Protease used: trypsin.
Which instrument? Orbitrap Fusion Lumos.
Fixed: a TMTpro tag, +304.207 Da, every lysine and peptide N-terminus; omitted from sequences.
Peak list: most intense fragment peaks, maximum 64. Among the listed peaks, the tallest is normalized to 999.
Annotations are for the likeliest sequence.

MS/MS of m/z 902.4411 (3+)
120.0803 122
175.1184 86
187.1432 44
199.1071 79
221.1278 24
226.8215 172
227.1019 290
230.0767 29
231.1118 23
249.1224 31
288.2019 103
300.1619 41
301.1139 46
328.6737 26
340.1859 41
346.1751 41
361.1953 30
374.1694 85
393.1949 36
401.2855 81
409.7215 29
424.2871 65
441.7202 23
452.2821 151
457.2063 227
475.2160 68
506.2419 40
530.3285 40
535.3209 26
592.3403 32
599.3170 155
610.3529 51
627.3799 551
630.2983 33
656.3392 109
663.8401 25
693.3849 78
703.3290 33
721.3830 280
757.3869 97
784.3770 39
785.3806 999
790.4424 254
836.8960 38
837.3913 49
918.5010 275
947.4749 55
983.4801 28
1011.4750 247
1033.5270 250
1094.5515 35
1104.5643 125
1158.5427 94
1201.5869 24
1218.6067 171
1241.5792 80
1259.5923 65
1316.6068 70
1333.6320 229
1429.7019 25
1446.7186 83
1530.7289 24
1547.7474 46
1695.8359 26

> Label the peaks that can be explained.
y1 = 175.1184, y2 = 288.2019, y3 = 401.2855, y4 = 530.3285, y5 = 627.3799, y6 = 790.4424, y7 = 918.5010, y8 = 1033.5270, y9 = 1104.5643, y10 = 1218.6067, y11 = 1333.6320, y12 = 1446.7186, b1 = 452.2821, b2 = 599.3170, b3 = 656.3392, b4 = 785.3806, b6 = 1011.4750, b7 = 1158.5427, b8 = 1259.5923, y5-NH3 = 610.3529, y10-NH3 = 1201.5869, y11-NH3 = 1316.6068, y12-NH3 = 1429.7019, y13-NH3 = 1530.7289, b2-CH4SO = 535.3209, b3-CH4SO = 592.3403, b4-CH4SO = 721.3830, b6-CH4SO = 947.4749, b7-CH4SO = 1094.5515, b8-H2O = 1241.5792, a1 = 424.2871, a4 = 757.3869, a6 = 983.4801, internal-EP-CO = 199.1071, internal-FT-CO = 221.1278, internal-EP = 227.1019, internal-DN = 230.0767, internal-FT-H2O = 231.1118, internal-FT = 249.1224, internal-DNA = 301.1139, internal-PEI = 340.1859, internal-PEF = 374.1694, internal-PEFT = 475.2160, internal-PEFTID = 703.3290, immonium F = 120.0803

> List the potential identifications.
FM(+15.99)GEPEFTIDNADQYPEILR - very high, 99%

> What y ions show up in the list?
y1, y2, y3, y4, y5, y6, y7, y8, y9, y10, y11 and y12.

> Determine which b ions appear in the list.
b1, b2, b3, b4, b6, b7 and b8.